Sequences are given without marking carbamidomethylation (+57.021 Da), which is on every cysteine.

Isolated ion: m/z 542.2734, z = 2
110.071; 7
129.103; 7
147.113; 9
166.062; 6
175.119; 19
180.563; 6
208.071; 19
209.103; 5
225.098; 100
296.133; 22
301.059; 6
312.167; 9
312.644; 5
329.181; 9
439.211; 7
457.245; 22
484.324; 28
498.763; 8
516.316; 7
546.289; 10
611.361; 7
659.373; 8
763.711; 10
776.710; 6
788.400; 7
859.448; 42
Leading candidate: SHAEIAEQAK
Estimated confidence: 0.99
Also possible: none in contention
Error: -3.1 ppm; Explained intensity: 65%; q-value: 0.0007
Fragment ions: immonium H at 110.071 | y1-H2O at 129.103 | y1 at 147.113 | internal-HA at 209.103 | b2 at 225.098 | b3 at 296.133 | y3-NH3 at 329.181 | y4-H2O at 457.245 | y9^2 at 498.763 | y5 at 546.289 | y6 at 659.373 | y7 at 788.400 | y8 at 859.448

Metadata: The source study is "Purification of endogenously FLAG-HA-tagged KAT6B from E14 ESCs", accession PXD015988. Material from Mus musculus was analysed. Sample conditions: strain: E14 embryonic stem cells; material: nuclear extract; genotype: endogenous N-terminal FLAG-HA-tagged Kat6b; treatment: FLAG affinity purification, bait KAT6B; extract: anti-FLAG pull-down eluate, in-gel trypsin digest. The sample was digested using trypsin. The peptide ions were fragmented by HCD; the mass spectrometer was Orbitrap Fusion Lumos.